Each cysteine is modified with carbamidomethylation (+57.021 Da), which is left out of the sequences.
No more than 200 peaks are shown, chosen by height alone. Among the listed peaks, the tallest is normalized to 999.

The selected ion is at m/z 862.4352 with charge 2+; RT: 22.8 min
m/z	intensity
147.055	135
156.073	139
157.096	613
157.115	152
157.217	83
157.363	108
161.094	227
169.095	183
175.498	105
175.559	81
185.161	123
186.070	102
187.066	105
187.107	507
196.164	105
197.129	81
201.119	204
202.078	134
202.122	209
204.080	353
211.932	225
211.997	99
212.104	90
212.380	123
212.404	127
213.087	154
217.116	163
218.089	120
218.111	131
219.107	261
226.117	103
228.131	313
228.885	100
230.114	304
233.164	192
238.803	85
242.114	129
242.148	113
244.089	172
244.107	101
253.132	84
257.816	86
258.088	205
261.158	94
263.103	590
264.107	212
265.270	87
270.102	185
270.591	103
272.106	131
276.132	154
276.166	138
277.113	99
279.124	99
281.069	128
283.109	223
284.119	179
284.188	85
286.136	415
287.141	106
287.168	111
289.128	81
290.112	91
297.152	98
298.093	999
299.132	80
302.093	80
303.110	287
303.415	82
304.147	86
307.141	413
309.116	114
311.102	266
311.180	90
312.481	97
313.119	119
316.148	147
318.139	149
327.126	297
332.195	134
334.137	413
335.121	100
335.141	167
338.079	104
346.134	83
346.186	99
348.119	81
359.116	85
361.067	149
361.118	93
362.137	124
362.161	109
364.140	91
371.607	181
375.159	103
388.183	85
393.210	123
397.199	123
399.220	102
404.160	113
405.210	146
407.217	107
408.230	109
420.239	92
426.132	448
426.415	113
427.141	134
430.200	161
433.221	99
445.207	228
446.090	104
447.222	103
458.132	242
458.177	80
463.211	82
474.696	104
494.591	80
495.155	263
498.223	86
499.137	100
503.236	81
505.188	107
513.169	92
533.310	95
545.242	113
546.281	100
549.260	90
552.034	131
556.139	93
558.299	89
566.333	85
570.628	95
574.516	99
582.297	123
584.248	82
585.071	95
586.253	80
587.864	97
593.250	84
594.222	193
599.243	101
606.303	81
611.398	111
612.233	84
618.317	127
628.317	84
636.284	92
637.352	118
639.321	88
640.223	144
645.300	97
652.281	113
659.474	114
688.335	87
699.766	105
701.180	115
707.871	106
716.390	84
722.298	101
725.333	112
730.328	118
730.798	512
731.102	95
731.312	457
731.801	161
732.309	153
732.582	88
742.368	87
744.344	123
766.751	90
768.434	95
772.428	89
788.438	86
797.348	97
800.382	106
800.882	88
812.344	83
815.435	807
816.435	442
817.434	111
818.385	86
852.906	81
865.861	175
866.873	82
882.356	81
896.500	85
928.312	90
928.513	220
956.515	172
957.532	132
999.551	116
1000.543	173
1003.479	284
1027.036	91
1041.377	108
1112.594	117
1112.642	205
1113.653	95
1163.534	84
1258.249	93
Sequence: M(+15.99)YDSVLALPAATQATR [90%]
Mods: oxidation on M1 | Elemental formula: C74H122N20O25S | Calculated mass: 1722.8611 Da | Matched intensity: 14% | Backbone bonds with an ion: 8 of 15 | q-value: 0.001
Assignments:
* 276.166 = y2+
* 815.435 = y8+
* 408.230 = y8++
* 928.513 = y9+
* 999.551 = y10+
* 1112.642 = y11+
* 311.102 = b2+
* 426.132 = b3+
* 513.169 = b4+
* 612.233 = b5+
* 558.299 = y5-H2O+
* 399.220 = y8-H2O++
* 362.137 = b3-CH4SO+
* 495.155 = b4-H2O+
* 594.222 = b5-H2O+
* 283.109 = a2+
* 816.435 = y8+ isotope
* 817.434 = y8+ 2nd isotope
* 1113.653 = y11+ isotope

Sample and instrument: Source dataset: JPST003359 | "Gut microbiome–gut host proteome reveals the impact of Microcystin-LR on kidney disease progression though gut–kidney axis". Sample conditions: treatment: no microcystin-LR. Protease for the digest: trypsin.